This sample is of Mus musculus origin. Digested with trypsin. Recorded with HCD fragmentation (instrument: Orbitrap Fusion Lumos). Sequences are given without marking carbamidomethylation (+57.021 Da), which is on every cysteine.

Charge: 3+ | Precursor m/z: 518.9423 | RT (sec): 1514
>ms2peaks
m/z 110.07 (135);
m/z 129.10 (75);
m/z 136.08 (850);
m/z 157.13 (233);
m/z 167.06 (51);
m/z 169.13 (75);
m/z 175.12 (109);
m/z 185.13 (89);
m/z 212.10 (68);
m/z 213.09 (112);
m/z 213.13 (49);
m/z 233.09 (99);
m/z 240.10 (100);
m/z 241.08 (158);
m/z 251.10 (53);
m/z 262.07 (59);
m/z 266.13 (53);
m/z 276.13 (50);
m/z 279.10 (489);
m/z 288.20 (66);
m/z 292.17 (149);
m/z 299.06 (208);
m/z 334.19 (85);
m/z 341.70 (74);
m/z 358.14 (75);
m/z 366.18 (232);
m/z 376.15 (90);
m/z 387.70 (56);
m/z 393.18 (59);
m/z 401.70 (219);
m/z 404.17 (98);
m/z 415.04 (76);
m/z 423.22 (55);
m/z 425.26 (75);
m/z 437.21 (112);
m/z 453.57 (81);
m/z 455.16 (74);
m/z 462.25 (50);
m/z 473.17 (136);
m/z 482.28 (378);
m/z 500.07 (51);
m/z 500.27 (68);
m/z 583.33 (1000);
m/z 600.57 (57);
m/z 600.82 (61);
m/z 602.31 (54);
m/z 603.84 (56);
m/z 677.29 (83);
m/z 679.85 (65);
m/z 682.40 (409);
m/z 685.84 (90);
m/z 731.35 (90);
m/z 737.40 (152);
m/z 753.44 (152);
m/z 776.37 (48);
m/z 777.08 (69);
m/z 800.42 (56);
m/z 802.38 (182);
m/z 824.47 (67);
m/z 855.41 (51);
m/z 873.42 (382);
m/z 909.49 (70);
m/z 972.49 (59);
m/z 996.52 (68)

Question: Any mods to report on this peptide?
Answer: No.

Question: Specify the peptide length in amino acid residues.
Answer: Residues: 15.

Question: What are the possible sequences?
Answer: PVHQGPDAAVTGHIR
Reliability: 0.99

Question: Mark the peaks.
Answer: immonium H = 110.07; a2 = 169.13; y1 = 175.12; internal PD = 213.09; y3^2 = 213.13; internal HQ = 266.13; y2 = 288.20; y5^2 = 292.17; b3 = 334.19; y6^2 = 341.70; b7^2 = 366.18; b8-NH3^2 = 393.18; b8^2 = 401.70; y3 = 425.26; b9^2 = 437.21; y13^3 = 453.57; b4 = 462.25; y4 = 482.28; y5 = 583.33; y12-H2O^2 = 602.31; y13^2 = 679.85; y6 = 682.40; b7 = 731.35; y7 = 753.44; b8 = 802.38; y8 = 824.47; b9-H2O = 855.41; b9 = 873.42; b10 = 972.49